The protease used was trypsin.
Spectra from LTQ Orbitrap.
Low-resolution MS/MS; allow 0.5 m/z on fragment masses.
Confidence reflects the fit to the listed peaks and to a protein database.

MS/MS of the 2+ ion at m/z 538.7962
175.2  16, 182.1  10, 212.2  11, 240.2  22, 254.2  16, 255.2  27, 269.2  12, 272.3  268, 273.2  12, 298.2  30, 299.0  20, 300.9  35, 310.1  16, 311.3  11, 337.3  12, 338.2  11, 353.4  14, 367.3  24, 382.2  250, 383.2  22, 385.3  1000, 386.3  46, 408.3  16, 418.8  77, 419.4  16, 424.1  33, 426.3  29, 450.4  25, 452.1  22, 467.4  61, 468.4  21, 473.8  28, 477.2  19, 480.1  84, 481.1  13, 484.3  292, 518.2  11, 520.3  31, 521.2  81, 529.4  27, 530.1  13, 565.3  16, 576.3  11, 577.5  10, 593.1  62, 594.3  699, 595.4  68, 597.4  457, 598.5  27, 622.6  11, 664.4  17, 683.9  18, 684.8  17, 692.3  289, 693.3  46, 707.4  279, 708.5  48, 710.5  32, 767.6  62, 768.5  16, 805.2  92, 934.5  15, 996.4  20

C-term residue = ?
Arginine, R.

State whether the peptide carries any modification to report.
Yes, specifically phosphorylation on S3.

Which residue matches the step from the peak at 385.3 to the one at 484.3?
A gap of 99.0 fits valine (V), residue mass 99.1.

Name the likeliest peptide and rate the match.
AAS[Phospho]GLLVLPR
Posterior probability: 99%

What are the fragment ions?
212.2 [b3-H3PO4]; 255.2 [y2-NH3]; 269.2 [b4-H3PO4]; 272.3 [y2]; 382.2 [b5-H3PO4]; 383.2 [b5-H3PO4 isotope]; 385.3 [y3]; 386.3 [y3 isotope]; 418.8 [y8-H3PO4 2+]; 467.4 [y4-NH3]; 468.4 [y4-NH3 isotope]; 480.1 [b5]; 481.1 [b5 isotope]; 484.3 [y4]; 593.1 [b6]; 594.3 [b7-H3PO4]; 595.4 [b7-H3PO4 isotope]; 597.4 [y5]; 598.5 [y5 isotope]; 692.3 [b7]; 693.3 [b7 isotope]; 707.4 [b8-H3PO4]; 708.5 [b8-H3PO4 isotope]; 710.5 [y6]; 767.6 [y7]; 768.5 [y7 isotope]; 805.2 [b8]

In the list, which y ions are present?
y2, y3, y4, y5, y6 and y7.

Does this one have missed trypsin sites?
Missed cleavages: none.

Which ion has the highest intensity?
The identity of the m/z 385.3 peak is y3: the last 3 residues (LPR), charge 1+.

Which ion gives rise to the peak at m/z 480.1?
The peak at m/z 480.1 is b5: the first 5 residues (AASGL), charge 1+.